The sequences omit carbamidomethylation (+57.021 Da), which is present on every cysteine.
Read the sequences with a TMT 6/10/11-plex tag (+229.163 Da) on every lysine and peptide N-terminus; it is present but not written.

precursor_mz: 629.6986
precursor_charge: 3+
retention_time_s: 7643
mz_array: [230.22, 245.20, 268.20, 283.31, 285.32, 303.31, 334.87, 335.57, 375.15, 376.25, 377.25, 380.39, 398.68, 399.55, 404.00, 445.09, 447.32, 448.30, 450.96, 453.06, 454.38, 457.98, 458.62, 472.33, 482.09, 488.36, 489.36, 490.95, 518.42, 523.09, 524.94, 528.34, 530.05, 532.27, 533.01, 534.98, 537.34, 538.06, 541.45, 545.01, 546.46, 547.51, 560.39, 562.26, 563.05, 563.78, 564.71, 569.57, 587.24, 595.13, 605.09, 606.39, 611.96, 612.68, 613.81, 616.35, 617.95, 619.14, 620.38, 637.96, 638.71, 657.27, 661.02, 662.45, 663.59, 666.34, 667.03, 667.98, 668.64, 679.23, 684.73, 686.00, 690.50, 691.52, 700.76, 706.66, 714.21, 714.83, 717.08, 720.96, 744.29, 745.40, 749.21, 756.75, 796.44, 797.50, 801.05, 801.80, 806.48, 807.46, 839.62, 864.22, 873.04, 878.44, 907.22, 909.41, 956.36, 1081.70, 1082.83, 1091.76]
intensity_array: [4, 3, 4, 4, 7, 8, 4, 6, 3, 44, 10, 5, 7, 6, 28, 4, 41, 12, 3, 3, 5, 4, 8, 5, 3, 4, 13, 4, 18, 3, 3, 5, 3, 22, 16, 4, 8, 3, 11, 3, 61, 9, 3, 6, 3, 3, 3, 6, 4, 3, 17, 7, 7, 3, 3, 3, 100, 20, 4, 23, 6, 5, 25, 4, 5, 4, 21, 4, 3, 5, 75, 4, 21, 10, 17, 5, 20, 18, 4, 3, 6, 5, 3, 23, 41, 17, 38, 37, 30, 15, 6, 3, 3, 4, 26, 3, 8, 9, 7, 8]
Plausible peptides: {"ELPVQPSTPFWK": "confident, 99%"}
Mods: only the fixed ones | Chemical formula: C85[13C]8H141N17[15N]2O22 | Explained intensity: 30% | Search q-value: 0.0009 | Taxon: Paratrimastix pyriformis | Neutral mass: 1886.074 Da | Residues whose order the peaks leave open: E1-L2, P3-Q5, S7-T8, P9-F10
Marked peaks:
y1 376.25
y2 562.26
y4 806.48
y4 2+ 404.00
y7 2+ 546.46
b2 472.33
b5 796.44
b6 2+ 447.32
b8 1081.70
y7-H2O 2+ 537.34
b8-H2O 2+ 532.27
b8 2+ or a3 541.45
y1 isotope 377.25
b5 isotope 797.50
y4 isotope 807.46
b8 isotope 1082.83

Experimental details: Biological source: Paratrimastix pyriformis. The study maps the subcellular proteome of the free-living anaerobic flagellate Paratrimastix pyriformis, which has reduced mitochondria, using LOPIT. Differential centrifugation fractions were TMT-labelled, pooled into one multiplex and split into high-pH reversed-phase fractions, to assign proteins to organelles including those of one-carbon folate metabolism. The sample: material: cells; tmt channels: differential centrifugation subcellular fractions (LOPIT). Proteins were cut into peptides with trypsin. Tandem mass spectra were obtained on Orbitrap Fusion by means of CID fragmentation. Expect fragment mass errors of up to 0.5 m/z.